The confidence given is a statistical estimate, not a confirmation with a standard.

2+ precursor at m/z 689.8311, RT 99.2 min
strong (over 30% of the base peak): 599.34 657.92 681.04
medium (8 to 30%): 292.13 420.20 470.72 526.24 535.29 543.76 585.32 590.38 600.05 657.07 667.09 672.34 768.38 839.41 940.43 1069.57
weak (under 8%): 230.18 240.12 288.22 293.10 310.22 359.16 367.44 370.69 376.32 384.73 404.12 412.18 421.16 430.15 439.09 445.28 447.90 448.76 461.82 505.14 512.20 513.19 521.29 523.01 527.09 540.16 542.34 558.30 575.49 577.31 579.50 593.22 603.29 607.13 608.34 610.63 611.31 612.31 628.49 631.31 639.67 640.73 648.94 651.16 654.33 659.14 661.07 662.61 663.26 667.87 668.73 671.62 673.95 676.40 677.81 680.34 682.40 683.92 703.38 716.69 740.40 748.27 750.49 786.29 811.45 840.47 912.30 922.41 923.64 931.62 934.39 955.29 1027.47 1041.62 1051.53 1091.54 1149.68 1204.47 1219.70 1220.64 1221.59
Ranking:
  (+229.16)-TNWHATEQY (firm)
PTMs: a TMT 6/10/11-plex tag on the N-terminus
Elemental formula: C59[13C]4H88N15[15N]O19
Calculated monoisotopic mass: 1377.6516 Da
Mass error: -2.9 ppm
Bond coverage: 7 of 8
Source protein: Dimethylglycine dehydrogenase, mitochondrial (Dmgdh, Q63342)
Protein positions: 147-155
Species: Rattus norvegicus
Neutral mass: 1377.648 Da
Stretches of unproven order: T1-N2
Peak labels: y2 = 310.22; y4 = 540.16; y5 = 611.31; y6 = 748.27; b2 = 445.28; b3 = 631.31; b4 = 768.38; b5 = 839.41; b5^2 = 420.20; b6 = 940.43; b6^2 = 470.72; b7 = 1069.57; b7^2 = 535.29; b8^2 = 599.34; y2-H2O = 292.13; y5-H2O = 593.22; b6-H2O = 922.41; b7-H2O = 1051.53; b7-H2O^2 = 526.24; b8-H2O^2 = 590.38; a3 = 603.29; prec-H2O^2 = 681.04; b5 13C = 840.47

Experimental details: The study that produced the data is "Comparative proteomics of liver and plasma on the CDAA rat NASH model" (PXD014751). The sample was prepared from Rattus norvegicus. Liver homogenised, or plasma depleted of six abundant proteins; SDS denaturation, TCEP/iodoacetamide, acetone precipitation, trypsin/LysC digest, TMT labelling, high-pH reversed-phase fractionation into 8 fractions; nanoLC C18 75 cm, Orbitrap Fusion Lumos SPS-MS3. Recorded for this sample: strain: Han Wistar (RjHan:WI); time: 12 weeks on diet; diet: CDAA and CSAA animals mixed in one TMT plex. The peptides result from digestion with trypsin. Acquired on Orbitrap Fusion Lumos with CID. Fragment m/z values are accurate only to about 0.5.